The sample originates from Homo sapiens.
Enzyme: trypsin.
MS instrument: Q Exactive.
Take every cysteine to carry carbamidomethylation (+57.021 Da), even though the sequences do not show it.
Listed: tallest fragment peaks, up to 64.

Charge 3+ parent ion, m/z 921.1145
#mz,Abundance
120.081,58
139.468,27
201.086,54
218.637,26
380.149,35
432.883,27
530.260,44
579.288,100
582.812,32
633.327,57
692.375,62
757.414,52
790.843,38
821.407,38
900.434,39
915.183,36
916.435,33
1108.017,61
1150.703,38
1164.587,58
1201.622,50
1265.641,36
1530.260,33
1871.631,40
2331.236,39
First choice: EAFSLFDKDGDGTITTK[+114.0429]ELGTVM[+15.9949]R (confidence 0.90)
Calculated mass: 2760.3276 Da
Mass error: -2.2 ppm
Matched intensity: 57%
Cleavages seen: 6 of 23
Source protein: Calmodulin-1 (CALM1, P0DP23)
Position in protein: 15-38
Species: Homo sapiens
Stretches of unproven order: E1-A2, F3-I14, T16-K17, G20-R24
What each peak is:
- imm(F), 120.081
- b2, 201.086
- b5-H2O, 530.260
- y5, 579.288
- y9++, 582.812
- y10++, 633.327
- y6, 692.375
- y7-CH4SO, 757.414
- b15-NH3++, 790.843
- y7, 821.407
- y9, 1164.587
- y10, 1265.641